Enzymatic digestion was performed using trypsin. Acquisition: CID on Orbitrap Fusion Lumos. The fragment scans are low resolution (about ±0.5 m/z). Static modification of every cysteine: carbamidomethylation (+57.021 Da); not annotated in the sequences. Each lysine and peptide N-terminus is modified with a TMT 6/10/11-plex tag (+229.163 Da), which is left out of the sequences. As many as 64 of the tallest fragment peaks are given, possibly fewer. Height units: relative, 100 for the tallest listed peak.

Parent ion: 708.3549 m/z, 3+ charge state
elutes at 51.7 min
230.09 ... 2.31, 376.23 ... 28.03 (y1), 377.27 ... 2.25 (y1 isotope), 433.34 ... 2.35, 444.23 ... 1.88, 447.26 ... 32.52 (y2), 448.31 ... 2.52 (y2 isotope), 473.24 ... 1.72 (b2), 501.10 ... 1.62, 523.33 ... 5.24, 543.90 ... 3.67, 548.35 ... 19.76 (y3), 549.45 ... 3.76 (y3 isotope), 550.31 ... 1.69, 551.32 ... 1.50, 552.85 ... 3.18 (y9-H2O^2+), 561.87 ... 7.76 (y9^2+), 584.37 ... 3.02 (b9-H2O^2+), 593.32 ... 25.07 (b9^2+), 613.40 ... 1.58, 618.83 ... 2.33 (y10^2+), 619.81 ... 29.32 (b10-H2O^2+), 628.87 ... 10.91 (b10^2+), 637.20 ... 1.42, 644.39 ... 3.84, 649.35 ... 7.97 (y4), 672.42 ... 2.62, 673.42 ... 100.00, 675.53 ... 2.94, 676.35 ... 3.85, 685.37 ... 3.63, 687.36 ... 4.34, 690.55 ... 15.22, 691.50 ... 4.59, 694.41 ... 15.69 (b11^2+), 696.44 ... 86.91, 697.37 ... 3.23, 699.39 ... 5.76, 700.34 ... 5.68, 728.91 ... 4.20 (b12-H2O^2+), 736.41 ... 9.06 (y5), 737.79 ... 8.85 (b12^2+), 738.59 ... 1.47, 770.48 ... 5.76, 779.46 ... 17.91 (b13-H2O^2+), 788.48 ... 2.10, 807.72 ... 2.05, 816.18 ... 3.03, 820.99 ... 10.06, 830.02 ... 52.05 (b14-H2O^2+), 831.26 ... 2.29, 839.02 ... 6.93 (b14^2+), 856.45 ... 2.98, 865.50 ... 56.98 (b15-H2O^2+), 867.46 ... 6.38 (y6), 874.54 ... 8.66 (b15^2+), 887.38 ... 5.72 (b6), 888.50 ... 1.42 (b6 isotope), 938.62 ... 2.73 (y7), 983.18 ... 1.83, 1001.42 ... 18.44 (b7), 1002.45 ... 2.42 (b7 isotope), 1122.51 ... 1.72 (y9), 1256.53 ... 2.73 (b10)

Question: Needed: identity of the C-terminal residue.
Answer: Lysine, K.

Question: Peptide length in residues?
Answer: It contains 16 residues.

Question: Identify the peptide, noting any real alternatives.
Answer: {"ENPDMANPSAMSTTAK": "99%"}

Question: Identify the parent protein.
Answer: Sterile alpha motif domain-containing protein 9 (SAMD9, Q5K651), residues 118 to 133.